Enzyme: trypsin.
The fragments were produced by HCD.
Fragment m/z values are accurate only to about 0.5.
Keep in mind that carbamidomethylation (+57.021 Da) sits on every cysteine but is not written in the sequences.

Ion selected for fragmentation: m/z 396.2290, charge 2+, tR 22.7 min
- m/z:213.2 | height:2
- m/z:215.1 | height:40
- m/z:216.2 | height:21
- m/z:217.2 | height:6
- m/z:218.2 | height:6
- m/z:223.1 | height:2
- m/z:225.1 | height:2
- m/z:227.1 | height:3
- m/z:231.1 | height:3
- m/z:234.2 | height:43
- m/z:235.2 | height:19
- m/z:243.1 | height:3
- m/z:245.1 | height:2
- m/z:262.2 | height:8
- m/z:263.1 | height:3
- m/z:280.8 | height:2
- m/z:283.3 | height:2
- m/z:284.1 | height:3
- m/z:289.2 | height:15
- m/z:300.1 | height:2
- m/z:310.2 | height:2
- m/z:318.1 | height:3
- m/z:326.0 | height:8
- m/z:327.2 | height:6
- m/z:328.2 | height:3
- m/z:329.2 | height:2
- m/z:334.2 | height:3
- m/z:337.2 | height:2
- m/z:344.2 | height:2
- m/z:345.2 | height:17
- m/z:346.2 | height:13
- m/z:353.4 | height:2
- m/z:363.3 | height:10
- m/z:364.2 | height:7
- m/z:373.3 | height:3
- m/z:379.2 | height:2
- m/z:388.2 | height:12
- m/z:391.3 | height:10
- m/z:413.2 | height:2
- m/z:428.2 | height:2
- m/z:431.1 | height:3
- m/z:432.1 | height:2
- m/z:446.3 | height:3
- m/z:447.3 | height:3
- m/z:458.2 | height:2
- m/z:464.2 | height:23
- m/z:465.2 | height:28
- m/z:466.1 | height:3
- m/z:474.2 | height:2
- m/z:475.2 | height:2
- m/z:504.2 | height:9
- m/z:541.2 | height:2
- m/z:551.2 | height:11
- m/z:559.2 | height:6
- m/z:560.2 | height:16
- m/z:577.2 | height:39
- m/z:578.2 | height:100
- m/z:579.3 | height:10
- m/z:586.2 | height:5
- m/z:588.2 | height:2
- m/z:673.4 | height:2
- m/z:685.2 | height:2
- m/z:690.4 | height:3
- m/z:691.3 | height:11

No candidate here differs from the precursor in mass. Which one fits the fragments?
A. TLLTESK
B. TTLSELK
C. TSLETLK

TLLTESK, labeled A.

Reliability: 0.99
Annotated peaks: 215.1 [b2], 234.2 [y2], 289.2 [y5++], 310.2 [b3-H2O], 345.2 [y3-H2O], 363.3 [y3], 446.3 [y4-H2O], 464.2 [y4], 560.2 [y5-NH3], 577.2 [y5], 690.4 [y6]